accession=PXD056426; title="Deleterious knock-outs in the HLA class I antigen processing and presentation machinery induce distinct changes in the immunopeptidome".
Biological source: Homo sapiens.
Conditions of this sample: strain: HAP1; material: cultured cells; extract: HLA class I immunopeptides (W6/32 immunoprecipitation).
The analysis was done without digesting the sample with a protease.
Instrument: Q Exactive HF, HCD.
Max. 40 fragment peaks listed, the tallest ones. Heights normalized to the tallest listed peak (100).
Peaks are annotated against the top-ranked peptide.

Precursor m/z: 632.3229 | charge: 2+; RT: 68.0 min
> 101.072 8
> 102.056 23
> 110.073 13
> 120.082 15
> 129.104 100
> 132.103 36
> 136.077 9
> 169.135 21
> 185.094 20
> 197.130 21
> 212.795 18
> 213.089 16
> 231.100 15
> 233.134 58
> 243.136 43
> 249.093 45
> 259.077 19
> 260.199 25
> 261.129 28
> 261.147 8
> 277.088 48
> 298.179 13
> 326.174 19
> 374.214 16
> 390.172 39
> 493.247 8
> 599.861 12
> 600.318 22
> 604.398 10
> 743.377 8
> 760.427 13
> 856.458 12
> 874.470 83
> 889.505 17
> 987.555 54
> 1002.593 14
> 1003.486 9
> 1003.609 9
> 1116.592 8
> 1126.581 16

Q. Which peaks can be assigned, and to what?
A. 132.103 y1 +L, 261.147 y2 +E, 760.427 y6, 874.470 y7 +N, 987.555 y8 +I, 1116.592 y9 +E, 277.088 b2 +M[Oxidation]E, 390.172 b3 +I, 243.136 y2-H2O, 856.458 y7-H2O, 213.089 b2-CH4SO, 259.077 b2-H2O, 326.174 b3-CH4SO, 493.247 b8-H2O++, 249.093 a2, 600.318 prec-CH4SO++, 231.100 TE internal, 102.056 imm E

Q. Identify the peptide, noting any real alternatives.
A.
1. M[Oxidation]EINERLTEL - 99%

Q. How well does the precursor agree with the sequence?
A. Theory gives m/z 632.3161; the error is then +10.7 ppm.

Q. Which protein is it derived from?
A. Serine/threonine-protein kinase MRCK alpha (CDC42BPA, Q5VT25), residues 580 to 589.

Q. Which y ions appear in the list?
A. y1, y2, y6, y7, y8 and y9.